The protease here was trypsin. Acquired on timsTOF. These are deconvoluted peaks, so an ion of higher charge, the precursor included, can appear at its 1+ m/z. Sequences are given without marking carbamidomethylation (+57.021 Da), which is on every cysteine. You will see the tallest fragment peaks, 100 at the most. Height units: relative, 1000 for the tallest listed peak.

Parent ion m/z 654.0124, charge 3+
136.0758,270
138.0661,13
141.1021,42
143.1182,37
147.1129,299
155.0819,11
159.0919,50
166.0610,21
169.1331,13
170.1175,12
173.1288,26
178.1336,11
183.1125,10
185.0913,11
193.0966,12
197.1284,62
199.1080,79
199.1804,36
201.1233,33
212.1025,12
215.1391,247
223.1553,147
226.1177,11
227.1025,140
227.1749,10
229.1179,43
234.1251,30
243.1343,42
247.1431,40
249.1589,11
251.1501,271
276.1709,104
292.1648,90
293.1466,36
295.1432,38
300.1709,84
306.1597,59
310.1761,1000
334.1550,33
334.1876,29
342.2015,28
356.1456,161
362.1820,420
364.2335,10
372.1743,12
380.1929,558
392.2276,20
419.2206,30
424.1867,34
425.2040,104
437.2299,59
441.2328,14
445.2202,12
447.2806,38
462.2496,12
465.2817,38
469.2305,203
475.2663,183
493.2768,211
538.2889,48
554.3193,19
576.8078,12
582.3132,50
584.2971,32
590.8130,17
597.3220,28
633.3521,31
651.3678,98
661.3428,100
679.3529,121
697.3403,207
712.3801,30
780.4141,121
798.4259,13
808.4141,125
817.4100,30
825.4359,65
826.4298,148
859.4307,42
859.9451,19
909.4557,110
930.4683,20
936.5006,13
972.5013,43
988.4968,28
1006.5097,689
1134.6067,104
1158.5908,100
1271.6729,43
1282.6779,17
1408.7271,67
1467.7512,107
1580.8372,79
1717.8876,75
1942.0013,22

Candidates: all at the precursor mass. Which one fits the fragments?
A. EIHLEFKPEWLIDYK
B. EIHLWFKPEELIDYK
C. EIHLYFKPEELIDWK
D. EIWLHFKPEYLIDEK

The answer is B.

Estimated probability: 99%
Ions assigned:
| m/z | ion |
|---|---|
| 136.08 | imm. Y |
| 147.11 | y1 |
| 159.09 | imm. W |
| 199.11 | internal PE-CO |
| 199.18 | internal LI-CO |
| 201.12 | internal ID-CO |
| 215.14 | a2 |
| 223.16 | internal IH-CO |
| 227.10 | internal PE |
| 227.17 | internal LI |
| 229.12 | internal ID |
| 243.13 | b2 |
| 247.14 | b4(2+) |
| 251.15 | internal IH |
| 276.17 | internal FK |
| 292.16 | y2-H2O |
| 293.15 | y2-NH3 |
| 300.17 | internal LW |
| 306.16 | internal WF-CO |
| 310.18 | y2 |
| 334.16 | internal WF |
| 342.20 | internal LID |
| 356.15 | internal PEE |
| 362.18 | b3-H2O |
| 364.23 | internal IHL |
| 372.17 | internal EEL |
| 380.19 | b3 |
| 425.20 | y3 |
| 437.23 | internal HLW |
| 462.25 | internal WFK |
| 465.28 | a4 |
| 469.23 | internal PEEL |
| 475.27 | b4-H2O |
| 493.28 | b4 |
| 538.29 | y4 |
| 582.31 | internal PEELI |
| 584.30 | internal HLWF |
| 590.81 | b9(2+) |
| 651.37 | y5 |
| 661.34 | b5-H2O |
| 679.35 | b5 |
| 697.34 | internal PEELID |
| 780.41 | y6 |
| 798.43 | a6 |
| 808.41 | b6-H2O |
| 817.41 | b13-NH3(2+) |
| 826.43 | b6 |
| 909.46 | y7 |
| 936.50 | b7-H2O |
| 988.50 | y8-H2O |
| 1006.51 | y8 |
| 1134.61 | y9 |
| 1467.75 | y11 |
| 1580.84 | y12 |
| 1717.89 | y13 |